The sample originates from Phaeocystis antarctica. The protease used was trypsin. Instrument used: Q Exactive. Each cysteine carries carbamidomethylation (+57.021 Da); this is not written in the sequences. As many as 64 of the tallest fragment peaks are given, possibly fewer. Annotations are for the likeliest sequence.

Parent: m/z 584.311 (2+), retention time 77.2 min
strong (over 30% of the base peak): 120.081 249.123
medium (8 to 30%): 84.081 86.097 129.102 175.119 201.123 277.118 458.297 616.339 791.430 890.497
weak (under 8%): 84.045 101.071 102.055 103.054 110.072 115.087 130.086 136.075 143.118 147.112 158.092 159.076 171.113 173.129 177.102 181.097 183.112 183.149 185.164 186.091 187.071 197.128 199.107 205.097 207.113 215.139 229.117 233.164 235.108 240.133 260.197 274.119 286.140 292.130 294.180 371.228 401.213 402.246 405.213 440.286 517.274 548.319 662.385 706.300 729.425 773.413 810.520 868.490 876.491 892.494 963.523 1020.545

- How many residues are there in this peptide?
  10 residues in total.

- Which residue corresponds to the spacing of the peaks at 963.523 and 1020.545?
  Difference 57.022, in line with glycine (G) (residue mass 57.021).

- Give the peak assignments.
  175.119,y1
402.246,y3
517.274,y4
616.339,y5
729.425,y6
876.491,y7
963.523,y8
1020.545,y9
205.097,b2
292.130,b3
158.092,y1-NH3
274.119,b3-H2O
177.102,a2
207.113,internal-SF-CO
235.108,internal-SF
405.213,internal-GSFI
86.097,imm L/I
120.081,imm F

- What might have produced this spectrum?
  FGSFIVDNLR
Estimated probability: 99%
Not ruled out: nothing close

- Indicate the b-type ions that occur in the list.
  b2 and b3.

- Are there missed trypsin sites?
  The peptide contains none.